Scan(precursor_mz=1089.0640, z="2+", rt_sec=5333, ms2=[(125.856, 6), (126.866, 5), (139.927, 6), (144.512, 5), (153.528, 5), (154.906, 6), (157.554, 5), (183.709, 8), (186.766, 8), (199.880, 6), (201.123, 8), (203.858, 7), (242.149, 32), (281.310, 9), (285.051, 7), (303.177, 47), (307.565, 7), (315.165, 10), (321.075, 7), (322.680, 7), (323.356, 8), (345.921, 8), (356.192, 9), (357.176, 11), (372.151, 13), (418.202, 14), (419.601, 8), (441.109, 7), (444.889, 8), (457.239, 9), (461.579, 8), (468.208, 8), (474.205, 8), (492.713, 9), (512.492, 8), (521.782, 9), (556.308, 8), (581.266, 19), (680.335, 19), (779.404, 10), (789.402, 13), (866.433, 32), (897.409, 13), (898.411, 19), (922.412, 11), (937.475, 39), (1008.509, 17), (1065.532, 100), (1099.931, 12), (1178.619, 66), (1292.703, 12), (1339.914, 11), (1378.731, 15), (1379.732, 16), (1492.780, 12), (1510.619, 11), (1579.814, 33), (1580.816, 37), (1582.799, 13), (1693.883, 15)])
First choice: IQGGEISNSLLGAASVVYDGAR, probability 99%
Modifications: none
Molecular formula: C93H153N27O33
Calculated monoisotopic mass: 2176.1124 Da
Mass error: +0.5 ppm
Matched intensity: 63%
Bonds covered: 15 of 21
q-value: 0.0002
Taxon: Candidatus Thiodictyon
Precursor neutral mass: 2176.113 Da
Order not fixed by the main ion series: I1-Q2, E5-I6, S9-L10, G20-R22
Fragment ions: 303.177 y3, 418.202 y4, 581.266 y5, 680.335 y6, 779.404 y7, 866.433 y8, 937.475 y9, 1008.509 y10, 1065.532 y11, 1178.619 y12, 1378.731 y14, 1492.780 y15, 1579.814 y16, 242.149 b2, 356.192 b4, 468.208 b5-NH3, 201.123 IS internal, 315.165 ISN internal, 357.176 GGEI internal, 372.151 QGGE internal, 1379.732 y14 isotope, 1580.816 y16 isotope

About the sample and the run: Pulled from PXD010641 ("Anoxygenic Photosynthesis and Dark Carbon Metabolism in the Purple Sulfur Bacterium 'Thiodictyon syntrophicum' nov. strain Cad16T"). Sample organism: Candidatus Thiodictyon syntrophicum str. Cad16. Conditions of this sample: strain: Cad16T; genome: GCA_002813775.1; material: cells from in situ dialysis bag culture; medium: autotrophic Pfennig's medium II; setting: Lake Cadagno chemocline, in situ. For digestion, trypsin was used. The fragmentation method was HCD, and the measurements were made on Q Exactive.